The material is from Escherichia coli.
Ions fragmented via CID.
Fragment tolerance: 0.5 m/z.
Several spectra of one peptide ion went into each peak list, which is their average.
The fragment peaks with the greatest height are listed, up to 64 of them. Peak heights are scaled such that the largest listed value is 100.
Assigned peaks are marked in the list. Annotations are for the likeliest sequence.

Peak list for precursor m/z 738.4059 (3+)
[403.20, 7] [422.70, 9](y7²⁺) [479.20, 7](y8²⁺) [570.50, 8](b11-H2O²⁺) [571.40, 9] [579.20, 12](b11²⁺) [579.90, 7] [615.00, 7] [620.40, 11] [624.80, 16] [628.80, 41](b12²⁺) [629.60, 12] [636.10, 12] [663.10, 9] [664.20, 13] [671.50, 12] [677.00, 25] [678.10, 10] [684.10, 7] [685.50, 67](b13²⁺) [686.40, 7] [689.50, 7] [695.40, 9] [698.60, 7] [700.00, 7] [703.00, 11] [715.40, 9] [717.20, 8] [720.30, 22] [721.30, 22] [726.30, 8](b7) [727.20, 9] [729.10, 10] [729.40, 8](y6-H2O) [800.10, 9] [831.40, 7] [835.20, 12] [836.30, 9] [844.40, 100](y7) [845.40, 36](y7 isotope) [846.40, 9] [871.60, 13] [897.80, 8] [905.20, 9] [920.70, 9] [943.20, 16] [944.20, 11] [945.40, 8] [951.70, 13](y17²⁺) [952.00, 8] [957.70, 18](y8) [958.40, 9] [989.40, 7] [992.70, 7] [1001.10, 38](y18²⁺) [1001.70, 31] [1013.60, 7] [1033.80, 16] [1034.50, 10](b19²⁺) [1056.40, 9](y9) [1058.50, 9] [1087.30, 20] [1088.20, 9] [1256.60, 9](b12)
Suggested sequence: VLVNDKGGNLM(+15.99)VLPLDQMLK
Match probability: 90%
Elemental formula: C97H169N25O29S2 | Monoisotopic mass: 2212.1959 Da | Matched intensity: 43% | Species: Escherichia coli | Residues whose order the peaks leave open: V1-L2, N4-G7, G8-M11, P14-L19